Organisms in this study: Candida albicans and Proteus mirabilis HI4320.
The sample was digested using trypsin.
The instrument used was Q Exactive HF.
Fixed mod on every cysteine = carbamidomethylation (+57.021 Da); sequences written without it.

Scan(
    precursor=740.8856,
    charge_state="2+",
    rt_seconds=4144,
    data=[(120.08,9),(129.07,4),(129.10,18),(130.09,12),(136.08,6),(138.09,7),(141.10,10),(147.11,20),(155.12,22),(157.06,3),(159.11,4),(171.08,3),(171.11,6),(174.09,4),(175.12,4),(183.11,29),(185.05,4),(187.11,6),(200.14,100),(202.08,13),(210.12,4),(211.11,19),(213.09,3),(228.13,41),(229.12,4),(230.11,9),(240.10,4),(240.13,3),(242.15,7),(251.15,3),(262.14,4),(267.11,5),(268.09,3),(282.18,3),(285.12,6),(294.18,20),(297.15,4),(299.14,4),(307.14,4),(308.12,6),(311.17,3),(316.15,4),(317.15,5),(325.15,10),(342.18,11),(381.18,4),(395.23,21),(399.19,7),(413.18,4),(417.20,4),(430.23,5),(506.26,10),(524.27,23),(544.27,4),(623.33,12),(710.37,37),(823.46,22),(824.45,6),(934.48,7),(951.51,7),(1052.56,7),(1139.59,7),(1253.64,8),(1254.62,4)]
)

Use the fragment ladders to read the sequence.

With m/z 740.8856 and charge 2+, the precursor has a neutral mass of 1479.757 Da.

y ladder as read from the C-terminus, with water plus a proton (19.018) as the base:
y1 147.11: +128.09 = K
y2 294.18: +147.07 = F
y3 395.23: +101.05 = T
y4 524.27: +129.04 = E
y5 623.33: +99.06 = V
y6 710.37: +87.04 = S
y7 823.46: +113.09 = L/I
y8 951.51: +128.05 = Q
y9 1052.56: +101.05 = T
y10 1139.59: +87.03 = S
y11 1253.64: +114.05 = N
From: last y ion; to: whole peptide (MH+); difference: 227.12 = a gap that fits A + R, or L/I + N, or Q + V (order open)

Beginning at a proton (1.007), read the b ions from the N-terminus:
b2 228.13: +227.12 = a gap that fits A + R, or L/I + N, or Q + V (order open)
b3 342.18: +114.05 = N

Partial sequence: [gap 227.12]NSTQLSVETFK. L = Leu or Ile.

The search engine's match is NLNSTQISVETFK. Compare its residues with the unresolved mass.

NL weighs 227.127, for the gap of 227.12.
The whole peptide comes to 1479.757 Da, against 1479.757 measured.

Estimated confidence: 0.99
Ion assignments: 120.08 (F immonium), 129.10 (y1-H2O), 130.09 (y1-NH3), 147.11 (y1), 159.11 (int(SV-CO)), 174.09 (int(NS-CO)), 187.11 (int(SV)), 200.14 (a2), 202.08 (int(NS)), 210.12 (b2-H2O), 211.11 (b2-NH3), 228.13 (b2), 229.12 (int(VE)), 230.11 (int(TQ)), 242.15 (int(QI)), 294.18 (y2), 299.14 (int(STQ-H2O)), 316.15 (int(SVE)), 317.15 (int(STQ)), 325.15 (b3-NH3), 342.18 (b3), 395.23 (y3), 417.20 (int(SVET)), 430.23 (int(STQI)), 506.26 (y4-H2O), 524.27 (y4), 623.33 (y5), 710.37 (y6), 823.46 (y7), 934.48 (y8-NH3), 951.51 (y8), 1052.56 (y9), 1139.59 (y10), 1253.64 (y11)